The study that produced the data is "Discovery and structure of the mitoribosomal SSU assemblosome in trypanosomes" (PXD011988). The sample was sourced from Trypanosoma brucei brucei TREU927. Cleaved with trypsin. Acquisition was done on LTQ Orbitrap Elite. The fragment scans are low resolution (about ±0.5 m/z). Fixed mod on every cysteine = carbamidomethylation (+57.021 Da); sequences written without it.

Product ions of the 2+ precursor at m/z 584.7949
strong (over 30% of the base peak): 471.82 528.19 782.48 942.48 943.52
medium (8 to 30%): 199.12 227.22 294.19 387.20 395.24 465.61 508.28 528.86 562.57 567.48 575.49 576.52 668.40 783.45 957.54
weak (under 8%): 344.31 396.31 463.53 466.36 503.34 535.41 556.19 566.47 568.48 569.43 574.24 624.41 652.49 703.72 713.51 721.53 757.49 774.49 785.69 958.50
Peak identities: 199.12 [a2]; 227.22 [b2]; 294.19 [y2]; 387.20 [b3]; 395.24 [y3]; 396.31 [y3+i]; 471.82 [y7^2]; 508.28 [y4]; 528.19 [y8^2]; 668.40 [y5]; 757.49 [b6-NH3]; 774.49 [b6]; 782.48 [y6]; 783.45 [y6+i]; 942.48 [y7]; 943.52 [y7+i]
Best hit: LLCNCITFK
Assignment confidence: 99%
Close rivals: nothing close
Molecular formula: C51H85N13O14S2
Mass error: -2.4 ppm
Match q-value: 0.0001
Organism: Trypanosoma brucei
Measured neutral mass: 1167.575 Da
Residues whose order the peaks leave open: F8-K9